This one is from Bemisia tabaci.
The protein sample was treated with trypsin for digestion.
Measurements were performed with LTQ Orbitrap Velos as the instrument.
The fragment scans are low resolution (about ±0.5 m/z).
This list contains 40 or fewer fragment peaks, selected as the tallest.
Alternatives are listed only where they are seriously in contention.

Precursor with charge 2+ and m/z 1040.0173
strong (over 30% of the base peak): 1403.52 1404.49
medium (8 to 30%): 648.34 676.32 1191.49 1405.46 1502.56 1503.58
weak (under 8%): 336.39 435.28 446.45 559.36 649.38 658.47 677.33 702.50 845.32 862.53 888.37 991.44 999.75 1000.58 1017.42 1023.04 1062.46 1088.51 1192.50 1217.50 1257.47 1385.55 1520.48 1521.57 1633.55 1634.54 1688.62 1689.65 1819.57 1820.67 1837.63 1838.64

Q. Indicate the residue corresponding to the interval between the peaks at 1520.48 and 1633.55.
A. Here the gap is 113.07, a match for leucine or isoleucine (L/I) with its residue mass of 113.08.

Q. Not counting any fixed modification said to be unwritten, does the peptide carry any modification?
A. Yes (methylthio (MMTS) blocking on C3).

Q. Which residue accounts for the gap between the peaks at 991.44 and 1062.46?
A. Gap of 71.02 observed, consistent with residue mass 71.04 for alanine (A).

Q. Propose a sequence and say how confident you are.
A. KIC(mmts)WVPDEAEGFVLGEIK
Est. probability: 99%

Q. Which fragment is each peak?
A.
- 559.36: y5
- 648.34: a5
- 676.32: b5
- 677.33: b5 isotope
- 862.53: y8
- 888.37: b7
- 991.44: y9
- 1017.42: b8
- 1062.46: y10
- 1088.51: b9
- 1191.49: y11
- 1192.50: y11 isotope
- 1217.50: b10
- 1257.47: b11-NH3
- 1385.55: y13-H2O
- 1403.52: y13
- 1404.49: y13 isotope
- 1502.56: y14 or b13-H2O
- 1520.48: b13
- 1521.57: b13 isotope
- 1633.55: b14
- 1634.54: b14 isotope
- 1688.62: y15
- 1689.65: y15 isotope
- 1837.63: y16
- 1838.64: y16 isotope

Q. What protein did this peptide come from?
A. Myosin heavy chain, muscle (BEMITA_LOCUS1370, A0A9P0A0Z4), residues 37 to 54.

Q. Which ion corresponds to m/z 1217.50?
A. That peak, m/z 1217.50, is b10: the first 10 residues (KICWVPDEAE), charge 1+.

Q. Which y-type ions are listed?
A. y5, y8, y9, y10, y11, y13, y15 and y16.